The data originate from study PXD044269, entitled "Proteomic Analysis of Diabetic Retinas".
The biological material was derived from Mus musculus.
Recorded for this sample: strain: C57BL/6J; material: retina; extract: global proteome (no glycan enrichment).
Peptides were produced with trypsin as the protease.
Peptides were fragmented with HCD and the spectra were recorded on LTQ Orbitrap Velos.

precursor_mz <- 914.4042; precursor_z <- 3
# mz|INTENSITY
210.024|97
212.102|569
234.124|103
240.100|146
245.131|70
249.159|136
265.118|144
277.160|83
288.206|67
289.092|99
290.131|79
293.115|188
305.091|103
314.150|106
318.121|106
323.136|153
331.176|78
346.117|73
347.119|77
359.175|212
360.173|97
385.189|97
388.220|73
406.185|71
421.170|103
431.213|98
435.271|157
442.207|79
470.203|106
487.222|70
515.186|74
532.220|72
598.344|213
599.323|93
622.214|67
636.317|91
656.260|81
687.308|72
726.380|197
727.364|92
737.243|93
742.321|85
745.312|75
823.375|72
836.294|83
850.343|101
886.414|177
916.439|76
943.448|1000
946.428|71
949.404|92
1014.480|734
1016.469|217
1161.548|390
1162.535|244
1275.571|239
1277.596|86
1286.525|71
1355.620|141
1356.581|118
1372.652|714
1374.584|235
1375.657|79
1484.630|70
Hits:
1. VDSGC[Carbamidomethyl]WMLYEQPNFAGC[Carbamidomethyl]QYFLR (99%)
Modifications: carbamidomethylation on C5 and carbamidomethylation on C17; Formula: C123H173N31O35S3; Monoisotopic mass: 2740.1872 Da; Precursor mass error: +1.3 ppm; Share of listed intensity explained: 53%; Bond coverage: 12 of 21; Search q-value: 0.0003; Measured neutral mass: 2740.191 Da; Order taken from the database: V1-M7, Y9-Q11, L21-R22
Fragment annotation: 212.102 = internal PN; 245.131 = internal ML; 288.206 = y(2); 305.091 = internal SGC[Carbamidomethyl]; 346.117 = internal GC[Carbamidomethyl]Q; 347.119 = internal C[Carbamidomethyl]W; 421.170 = internal YEQ; 431.213 = internal WML; 435.271 = y(3); 598.344 = y(4); 726.380 = y(5); 836.294 = b(7); 886.414 = y(6); 943.448 = y(7); 949.404 = b(8); 1014.480 = y(8); 1161.548 = y(9); 1275.571 = y(10); 1355.620 = y(11)-NH3; 1372.652 = y(11)